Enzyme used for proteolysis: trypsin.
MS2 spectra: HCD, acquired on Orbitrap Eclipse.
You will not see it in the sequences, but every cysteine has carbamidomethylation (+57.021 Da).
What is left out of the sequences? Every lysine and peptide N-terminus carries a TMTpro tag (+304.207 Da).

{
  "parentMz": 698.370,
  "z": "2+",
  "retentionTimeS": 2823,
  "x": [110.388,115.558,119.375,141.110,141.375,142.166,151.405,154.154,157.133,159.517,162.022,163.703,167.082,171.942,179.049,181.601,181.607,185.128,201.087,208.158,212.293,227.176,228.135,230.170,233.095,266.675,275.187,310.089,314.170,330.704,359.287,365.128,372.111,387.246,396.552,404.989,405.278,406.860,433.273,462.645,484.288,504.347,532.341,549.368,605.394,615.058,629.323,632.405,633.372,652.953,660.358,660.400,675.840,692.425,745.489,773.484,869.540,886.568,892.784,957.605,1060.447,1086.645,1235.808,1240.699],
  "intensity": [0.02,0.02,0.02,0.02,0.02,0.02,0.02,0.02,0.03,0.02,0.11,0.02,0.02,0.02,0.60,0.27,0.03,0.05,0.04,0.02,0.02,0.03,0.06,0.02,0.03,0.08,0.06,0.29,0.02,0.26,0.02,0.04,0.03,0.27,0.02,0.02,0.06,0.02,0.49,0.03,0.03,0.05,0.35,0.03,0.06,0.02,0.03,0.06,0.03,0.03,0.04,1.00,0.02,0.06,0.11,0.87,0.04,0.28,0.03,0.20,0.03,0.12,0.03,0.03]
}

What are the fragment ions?
y1 +C (179.049), y2 +M (310.089), b1 +Q (433.273), b2 +V (532.341), b3 +Q (660.400), b4 +L (773.484), b5 +L (886.568), b6 +A (957.605), b7 +E (1086.645), b5-17 (869.540), a1 (405.278), a2 (504.347), a3 (632.405), a4 (745.489), internal-LA-28 (157.133), internal-LA (185.128), internal-AE (201.087), internal-LL (227.176), internal-VQ (228.135), internal-LAE (314.170)

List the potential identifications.
QVQLLAEMC
Chance of being right: 0.99